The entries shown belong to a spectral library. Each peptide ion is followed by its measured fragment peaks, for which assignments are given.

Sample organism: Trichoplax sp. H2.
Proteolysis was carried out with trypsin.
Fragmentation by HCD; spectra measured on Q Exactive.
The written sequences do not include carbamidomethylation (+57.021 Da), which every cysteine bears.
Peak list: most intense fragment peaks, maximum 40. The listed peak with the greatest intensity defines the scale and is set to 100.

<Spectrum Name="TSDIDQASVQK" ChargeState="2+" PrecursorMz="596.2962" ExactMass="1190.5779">
<mz>86.097 96.755 101.071 125.213 142.229 143.082 147.112 149.044 161.092 189.087 201.124 258.145 275.171 285.010 286.102 304.113 320.616 355.073 356.069 358.068 389.202 452.986 461.272 532.302 571.830 615.724 660.366 775.389 888.479 1003.494 1039.553</mz>
<h>29 87 16 12 13 50 21 17 72 62 23 28 21 19 81 87 12 19 24 19 19 13 30 16 13 14 20 100 30 24 16</h>
<ann>"imm(L/I)" "" "imm(Q)" "" "" "" "y(1)+" "" "a(2)+" "b(2)+" "" "y(2)-NH3+" "y(2)+" "" "b(3)-H2O+" "b(3)+" "" "" "" "" "" "" "y(4)+" "y(5)+" "" "" "y(6)+" "y(7)+" "y(8)+" "y(9)+" ""</ann>
</Spectrum>
Estimated confidence: near certain, 99%